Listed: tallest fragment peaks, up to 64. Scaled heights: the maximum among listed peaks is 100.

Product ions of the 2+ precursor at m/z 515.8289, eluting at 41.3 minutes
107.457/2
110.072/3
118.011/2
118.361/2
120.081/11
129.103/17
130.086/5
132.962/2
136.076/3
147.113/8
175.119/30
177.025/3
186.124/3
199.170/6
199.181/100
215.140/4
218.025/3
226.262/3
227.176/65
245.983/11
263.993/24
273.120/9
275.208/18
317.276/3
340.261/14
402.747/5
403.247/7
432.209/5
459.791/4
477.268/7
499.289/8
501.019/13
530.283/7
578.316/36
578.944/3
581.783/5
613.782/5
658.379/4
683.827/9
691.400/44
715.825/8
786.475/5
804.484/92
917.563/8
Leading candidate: LIILTSDKK (prob. 99%)
Molecular formula: C47H87N11O14
Calculated mass: 1029.6434 Da
Precursor error: -0.1 ppm
Intensity explained: 69%
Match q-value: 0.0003
Protein: FACT complex subunit (PBANKA_1232200, A0A509ANT9)
Protein positions: 77-85
Organism: Plasmodium berghei
Precursor neutral mass: 1029.643 Da
Ion assignments: 147.113 = y1, 275.208 = y2, 477.268 = y4, 578.316 = y5, 691.400 = y6, 804.484 = y7, 402.747 = y7^2, 917.563 = y8, 227.176 = b2, 340.261 = b3, 129.103 = y1-18, 130.086 = y1-17, 786.475 = y7-18, 199.181 = a2, 215.140 = LT internal, 432.209 = TSDK internal

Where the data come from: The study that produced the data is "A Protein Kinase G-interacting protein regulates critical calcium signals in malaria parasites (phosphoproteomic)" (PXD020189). Species of origin: Plasmodium berghei ANKA. The sample: strain: ANKA. Enzyme: trypsin. Data were collected on Orbitrap Fusion Lumos.